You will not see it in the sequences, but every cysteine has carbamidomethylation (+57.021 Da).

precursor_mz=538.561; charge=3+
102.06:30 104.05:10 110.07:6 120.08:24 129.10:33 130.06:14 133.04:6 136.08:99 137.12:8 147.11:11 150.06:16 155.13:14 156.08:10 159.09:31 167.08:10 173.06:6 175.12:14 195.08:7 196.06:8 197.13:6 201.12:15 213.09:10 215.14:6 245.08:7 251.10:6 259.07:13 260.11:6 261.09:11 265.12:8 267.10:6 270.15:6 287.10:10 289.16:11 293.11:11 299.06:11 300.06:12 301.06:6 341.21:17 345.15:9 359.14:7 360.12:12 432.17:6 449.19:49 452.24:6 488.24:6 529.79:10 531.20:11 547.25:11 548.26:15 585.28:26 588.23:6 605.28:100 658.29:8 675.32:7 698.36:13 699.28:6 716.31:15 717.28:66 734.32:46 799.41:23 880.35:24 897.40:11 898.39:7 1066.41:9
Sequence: KN[+0.9840]DDGWYEGVCNR
How sure: 99%
PTMs: deamidation on N2; Formula: C67H96N20O25S; Calculated mass: 1612.6576 Da; Explained intensity: 56%; Backbone bonds with an ion: 8 of 12; Source protein: Abl interactor 1 (ABI1, Q8IZP0); Species: Homo sapiens; Precursor neutral mass: 1612.661 Da
Matched peaks:
ion	m/z
y5	605.28
imm. Y	136.08
b6	717.28
y3	449.19
y6	734.32
imm. W	159.09
imm. E	102.06
b7	880.35
y6-H2O	716.31
y4	548.26
y1	175.12
y2	289.16
y7	897.40
internal-YE	293.11
b5	531.20
b9	1066.41
internal-YE-CO	265.12
b6++	359.14
b6-H2O	699.28
imm. C(cam)	133.04
internal-VC	260.11
y3-NH3	432.17
internal-DG	173.06

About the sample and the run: The sample under study is from Homo sapiens. The sample: material: prostate tissue, FFPE radical prostatectomy; extract: whole cell protein extract, FASP digest; method: super-SILAC spike-in, SAX fractionation, Q Exactive. Protease for the digest: trypsin. Fragmentation method: HCD.